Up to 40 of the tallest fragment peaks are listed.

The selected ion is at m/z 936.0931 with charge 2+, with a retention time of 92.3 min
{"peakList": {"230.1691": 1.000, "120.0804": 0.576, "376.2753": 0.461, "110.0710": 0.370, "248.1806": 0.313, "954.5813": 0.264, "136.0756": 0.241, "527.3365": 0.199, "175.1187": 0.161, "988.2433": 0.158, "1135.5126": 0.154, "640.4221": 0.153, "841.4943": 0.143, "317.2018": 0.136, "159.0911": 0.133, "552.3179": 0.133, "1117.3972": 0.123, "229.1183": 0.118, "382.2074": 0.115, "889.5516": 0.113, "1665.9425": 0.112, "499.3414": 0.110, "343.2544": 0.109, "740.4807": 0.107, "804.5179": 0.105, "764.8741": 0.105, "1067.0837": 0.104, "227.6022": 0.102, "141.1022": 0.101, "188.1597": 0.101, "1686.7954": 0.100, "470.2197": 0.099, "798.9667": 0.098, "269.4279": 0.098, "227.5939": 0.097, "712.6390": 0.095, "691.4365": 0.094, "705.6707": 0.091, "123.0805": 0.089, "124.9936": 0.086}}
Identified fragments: 376.2753 (y_1), 691.4365 (y_4), 804.5179 (y_5), 317.2018 (b_1), 527.3365 (b_3), 640.4221 (b_4), 841.4943 (b_6), 954.5813 (b_7), 499.3414 (a_3), 230.1691 (intact tag)
Rank 1: (tmt)-SPLISNIIIMALK(tmt) (almost certain)
Elemental formula: C81[13C]8H157N17[15N]2O21S
Monoisotopic mass: 1870.1731 Da
Explained intensity: 38%
Bonds covered: 8 of 12
Protein match: 3 beta-hydroxysteroid dehydrogenase/Delta 5-->4-isomerase type 2 (Hsd3b2, P26149)
Location: 195-207
Residues whose order the peaks leave open: P2-L3, S5-N6, M10-L12

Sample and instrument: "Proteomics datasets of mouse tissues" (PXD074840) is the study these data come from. This one is from Mus musculus. Experimental condition: strain: C57BL/6N; sex: male and female mixed in TMT set. enzyme=trypsin. How were the spectra acquired? On Orbitrap Exploris 240, using HCD.